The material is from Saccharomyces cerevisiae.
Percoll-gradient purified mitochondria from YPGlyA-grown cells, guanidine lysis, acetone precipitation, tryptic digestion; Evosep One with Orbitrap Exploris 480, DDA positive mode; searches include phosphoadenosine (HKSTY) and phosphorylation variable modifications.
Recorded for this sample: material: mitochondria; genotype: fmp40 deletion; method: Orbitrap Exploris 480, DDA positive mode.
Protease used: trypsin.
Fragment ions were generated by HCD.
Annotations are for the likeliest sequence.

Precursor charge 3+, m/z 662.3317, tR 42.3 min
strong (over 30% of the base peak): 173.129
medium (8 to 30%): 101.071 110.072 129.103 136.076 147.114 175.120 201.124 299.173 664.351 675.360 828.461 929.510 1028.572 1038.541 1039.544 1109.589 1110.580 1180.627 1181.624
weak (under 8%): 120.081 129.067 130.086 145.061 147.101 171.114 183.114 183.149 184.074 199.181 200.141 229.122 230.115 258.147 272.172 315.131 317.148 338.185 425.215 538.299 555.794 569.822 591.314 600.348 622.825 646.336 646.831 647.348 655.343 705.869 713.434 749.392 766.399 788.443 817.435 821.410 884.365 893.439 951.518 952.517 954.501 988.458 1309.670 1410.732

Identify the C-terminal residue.
Arginine, symbol R.

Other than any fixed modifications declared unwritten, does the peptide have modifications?
No modification to report.

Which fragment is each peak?
175.120 y1+ +R; 338.185 y2+ +Y; 425.215 y3+ +S; 538.299 y4+ +L; 675.360 y5+ +H; 788.443 y6+ +I; 951.518 y7+ +Y; 1038.541 y8+ +S; 1109.589 y9+ +A; 1180.627 y10+ +A; 201.124 b2+ +SL; 258.147 b3+ +G; 646.336 y11-NH3++; 183.114 b2-H2O+; 173.129 a2+; 145.061 GS internal; 171.114 LG internal; 230.115 TQ internal; 317.148 STQ internal; 101.071 imm. Q; 110.072 imm. H; 136.076 imm. Y

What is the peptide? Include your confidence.
SLGSGSSTQAASYIHLSYR (confidence 99%)

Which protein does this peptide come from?
2-isopropylmalate synthase (LEU4, P06208), residues 542 to 560.

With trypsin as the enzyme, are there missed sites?
Zero.

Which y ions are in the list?
y1, y2, y3, y4, y5, y6, y7, y8, y9 and y10.